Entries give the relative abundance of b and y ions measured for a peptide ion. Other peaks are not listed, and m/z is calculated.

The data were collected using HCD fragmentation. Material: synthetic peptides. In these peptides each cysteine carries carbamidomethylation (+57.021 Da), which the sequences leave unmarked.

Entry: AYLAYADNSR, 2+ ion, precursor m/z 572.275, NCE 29
175.12=358 "y1+"
235.11=7637 "b2+"
262.15=202 "y2+"
348.19=3997 "b3+"
363.16=582 "y6++"
376.19=2095 "y3+"
398.68=50 "y7++"
419.23=820 "b4+"
455.22=140 "y8++"
491.22=1495 "y4+"
536.76=34 "y9++"
562.26=4246 "y5+"
582.29=43 "b5+"
725.32=8926 "y6+"
796.36=10000 "y7+"
909.44=5044 "y8+"

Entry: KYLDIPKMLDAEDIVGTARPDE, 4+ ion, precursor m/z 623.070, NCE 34
148.06=955 "y1+"
263.09=172 "y2+"
292.17=690 "b2+"
344.67=320 "y6++"
360.14=1315 "y3+"
373.18=171 "y7++"
405.25=793 "b3+"
422.71=402 "y8++"
473.25=45 "b12+++"
495.28=106 "b8++"
516.24=796 "y4+"
520.28=1571 "b4+"
551.82=267 "b9++"
587.28=1981 "y5+"
587.29=1981 "y16+++"
601.32=59 "b16+++"
609.33=1093 "b10++"
633.36=3591 "b5+"
644.85=757 "b11++"
688.33=1824 "y6+"
709.37=682 "b12++"
710.71=98 "b19+++"
730.41=198 "b6+"
745.35=10000 "y7+"
766.89=7974 "b13++"
823.43=638 "b14++"
844.42=2019 "y8+"
858.51=120 "b7+"
985.50=122 "y18++"
989.55=141 "b8+"
1072.53=52 "y10+"
1102.63=169 "b9+"
1217.66=89 "b10+"

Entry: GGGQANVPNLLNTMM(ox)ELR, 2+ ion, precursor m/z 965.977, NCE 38
115.05=1519 "b2+"
172.07=2269 "b3+"
175.12=6627 "y1+"
288.20=8518 "y2+"
300.13=5727 "b4+"
371.17=4600 "b5+"
417.25=2447 "y3+"
485.21=2577 "b6+"
584.28=4810 "b7+"
796.37=1564 "y6+"
910.41=2418 "y7+"
1023.50=2604 "y8+"
1136.58=621 "y9+"
1250.62=663 "y10+"
1347.68=10000 "y11+"

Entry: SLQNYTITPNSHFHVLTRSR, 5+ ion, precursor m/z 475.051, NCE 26
175.12=169 "y1+"
201.12=1136 "b2+"
329.18=308 "b3+"
384.88=190 "y9+++"
413.90=153 "y10+++"
434.76=203 "y7++"
443.22=789 "b4+"
451.91=608 "y11+++"
484.26=10000 "y12+++"
508.29=528 "y8++"
517.94=6597 "y13+++"
555.64=775 "y14+++"
576.82=431 "y9++"
589.32=452 "y15+++"
606.29=829 "b5+"
620.34=806 "y10++"
677.36=943 "y11++"
707.34=519 "b6+"
725.89=3762 "y12++"
776.41=912 "y13++"
820.42=167 "b7+"

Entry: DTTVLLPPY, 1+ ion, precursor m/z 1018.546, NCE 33
182.08=115 "y1+"
217.08=120 "b2+"
279.13=3718 "y2+"
318.13=271 "b3+"
376.19=10000 "y3+"
417.20=1337 "b4+"
489.27=114 "y4+"
530.28=662 "b5+"
643.37=68 "b6+"